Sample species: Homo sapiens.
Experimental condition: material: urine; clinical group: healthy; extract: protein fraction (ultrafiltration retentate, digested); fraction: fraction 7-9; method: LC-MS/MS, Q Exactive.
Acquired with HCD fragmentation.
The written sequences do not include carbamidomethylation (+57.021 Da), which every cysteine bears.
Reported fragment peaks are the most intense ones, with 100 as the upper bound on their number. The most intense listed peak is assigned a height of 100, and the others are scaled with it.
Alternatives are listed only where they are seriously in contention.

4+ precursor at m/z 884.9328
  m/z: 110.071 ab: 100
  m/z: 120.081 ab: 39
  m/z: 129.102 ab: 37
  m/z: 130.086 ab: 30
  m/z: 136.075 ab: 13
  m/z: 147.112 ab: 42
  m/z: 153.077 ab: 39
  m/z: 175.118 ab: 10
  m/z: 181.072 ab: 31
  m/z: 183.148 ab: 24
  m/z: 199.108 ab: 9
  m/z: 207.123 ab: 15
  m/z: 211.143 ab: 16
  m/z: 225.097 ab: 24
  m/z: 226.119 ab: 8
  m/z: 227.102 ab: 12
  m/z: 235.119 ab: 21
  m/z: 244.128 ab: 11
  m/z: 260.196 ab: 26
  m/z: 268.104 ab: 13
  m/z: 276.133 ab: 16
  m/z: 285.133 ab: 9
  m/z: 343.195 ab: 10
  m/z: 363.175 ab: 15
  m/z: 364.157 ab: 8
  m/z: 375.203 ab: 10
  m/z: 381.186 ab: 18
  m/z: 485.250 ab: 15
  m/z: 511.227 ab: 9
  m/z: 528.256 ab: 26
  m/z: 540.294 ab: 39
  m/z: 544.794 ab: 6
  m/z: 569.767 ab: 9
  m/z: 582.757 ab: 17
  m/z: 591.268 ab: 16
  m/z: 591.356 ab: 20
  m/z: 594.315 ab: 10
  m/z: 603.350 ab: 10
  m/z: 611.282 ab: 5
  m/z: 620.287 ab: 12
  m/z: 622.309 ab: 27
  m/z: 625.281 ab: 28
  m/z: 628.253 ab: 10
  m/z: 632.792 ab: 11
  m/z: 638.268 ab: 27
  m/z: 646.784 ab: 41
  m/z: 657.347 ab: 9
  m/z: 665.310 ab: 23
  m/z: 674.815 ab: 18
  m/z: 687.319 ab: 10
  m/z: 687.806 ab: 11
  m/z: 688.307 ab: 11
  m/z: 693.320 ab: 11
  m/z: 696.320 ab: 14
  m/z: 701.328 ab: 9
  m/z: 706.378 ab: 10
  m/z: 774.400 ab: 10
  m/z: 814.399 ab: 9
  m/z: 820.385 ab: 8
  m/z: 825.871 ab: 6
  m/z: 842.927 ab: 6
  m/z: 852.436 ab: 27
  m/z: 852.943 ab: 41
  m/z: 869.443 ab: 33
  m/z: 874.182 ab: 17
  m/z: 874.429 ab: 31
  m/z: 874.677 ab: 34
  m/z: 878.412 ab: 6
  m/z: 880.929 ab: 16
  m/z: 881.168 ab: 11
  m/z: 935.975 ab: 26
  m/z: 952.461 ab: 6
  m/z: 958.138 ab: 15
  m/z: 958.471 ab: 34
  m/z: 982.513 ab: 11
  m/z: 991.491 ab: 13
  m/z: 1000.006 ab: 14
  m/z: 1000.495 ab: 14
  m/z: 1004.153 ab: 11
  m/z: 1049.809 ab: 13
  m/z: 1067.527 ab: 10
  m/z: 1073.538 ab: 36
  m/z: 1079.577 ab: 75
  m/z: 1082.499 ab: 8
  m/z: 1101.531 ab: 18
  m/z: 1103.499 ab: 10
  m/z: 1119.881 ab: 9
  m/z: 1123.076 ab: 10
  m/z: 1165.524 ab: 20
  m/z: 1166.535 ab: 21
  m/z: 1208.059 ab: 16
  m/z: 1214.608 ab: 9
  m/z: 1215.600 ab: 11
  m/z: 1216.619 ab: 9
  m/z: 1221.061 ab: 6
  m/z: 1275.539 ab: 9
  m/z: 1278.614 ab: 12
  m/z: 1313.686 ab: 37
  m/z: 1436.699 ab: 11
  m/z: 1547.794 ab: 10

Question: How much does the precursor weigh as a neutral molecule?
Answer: Taking the proton mass 1.00728 off the m/z and then multiplying by 4 gives 3535.702 Da.

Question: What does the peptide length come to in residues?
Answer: The peptide is 30 residues long.

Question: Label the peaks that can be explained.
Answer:
147.11	y1 +K
260.20	y2 +L
591.36	y5 +MSL
706.38	y6 +D
869.44	y7 +Y
982.51	y8 +L
1079.58	y9 +P
540.29	y9++
1313.69	y11 +PH
657.35	y11++
1547.79	y13 +SF
774.40	y13++
842.93	y14++ +H
935.98	y16++ +VS
1000.01	y17++ +Q
1073.54	y18++ +F
1123.08	y19++ +V
1215.60	y21++ +GQ
1436.70	y25++
958.14	y25+++
181.07	b1 +(carb)-H
268.10	b2 +S
381.19	b3 +L
528.26	b4 +F
665.31	b5 +H
582.76	b10++
646.78	b11++ +Q
696.32	b12++ +V
129.10	y1-H2O
130.09	y1-NH3
991.49	y17-NH3++
363.18	b3-H2O
1275.54	b11-NH3
638.27	b11-NH3++
687.32	b12-H2O++
687.81	b12-NH3++
1103.50	b19-H2O++
1221.06	b21-NH3++
153.08	a1
183.15	int PL-CO
199.11	int PE-CO
207.12	int HP-CO
211.14	int PL
225.10	int SH
227.10	int PE
235.12	int HP
276.13	int FQ
285.13	int FH
375.20	int QVF
485.25	int SLFH
511.23	int FHPE
628.25	int PEDTGQ
110.07	imm H
120.08	imm F
136.08	imm Y
688.31	b12-NH3++ M+1
958.47	y25+++ M+1

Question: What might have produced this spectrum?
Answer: (carb)-HSLFHPEDTGQVFQVSHSFPHPLYDMSLLK
ID confidence: near certain
Next best: none in contention

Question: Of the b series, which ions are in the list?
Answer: b1, b2, b3, b4, b5, b10, b11 and b12.

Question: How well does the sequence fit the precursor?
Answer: Using the theoretical m/z of 884.9319, one obtains an error of +1.1 ppm.

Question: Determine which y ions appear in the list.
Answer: y1, y2, y5, y6, y7, y8, y9, y11, y13, y14, y16, y17, y18, y19, y21 and y25.